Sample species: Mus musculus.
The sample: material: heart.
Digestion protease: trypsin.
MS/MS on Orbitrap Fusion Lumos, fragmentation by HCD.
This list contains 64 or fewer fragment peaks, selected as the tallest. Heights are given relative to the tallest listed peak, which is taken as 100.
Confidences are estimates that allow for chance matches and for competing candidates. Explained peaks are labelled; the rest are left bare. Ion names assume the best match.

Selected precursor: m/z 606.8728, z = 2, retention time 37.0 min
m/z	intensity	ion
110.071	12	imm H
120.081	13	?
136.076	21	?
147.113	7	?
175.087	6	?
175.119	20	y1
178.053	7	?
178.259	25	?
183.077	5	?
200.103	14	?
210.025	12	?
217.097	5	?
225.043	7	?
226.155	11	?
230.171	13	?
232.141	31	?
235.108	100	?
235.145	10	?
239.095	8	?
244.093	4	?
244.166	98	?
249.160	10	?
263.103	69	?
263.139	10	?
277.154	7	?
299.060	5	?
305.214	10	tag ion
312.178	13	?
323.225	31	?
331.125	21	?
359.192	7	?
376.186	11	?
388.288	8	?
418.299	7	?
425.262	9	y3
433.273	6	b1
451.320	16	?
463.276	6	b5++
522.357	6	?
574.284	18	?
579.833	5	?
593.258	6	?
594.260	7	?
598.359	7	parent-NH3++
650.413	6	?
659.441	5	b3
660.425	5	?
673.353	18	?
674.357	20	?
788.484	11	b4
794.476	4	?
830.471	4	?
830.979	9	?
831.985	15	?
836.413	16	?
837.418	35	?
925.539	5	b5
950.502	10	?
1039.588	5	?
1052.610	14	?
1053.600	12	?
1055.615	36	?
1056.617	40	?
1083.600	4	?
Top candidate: (+304.21)-QLIEHLR, fairly confident
Modified residues: a TMTpro tag on the N-terminus
Theoretical neutral mass: 1211.7311 Da
Precursor error: -0.0 ppm
Intensity explained: 9%
Bonds covered: 5 of 6
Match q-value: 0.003
Organism: Mus musculus
Stretches of unproven order: none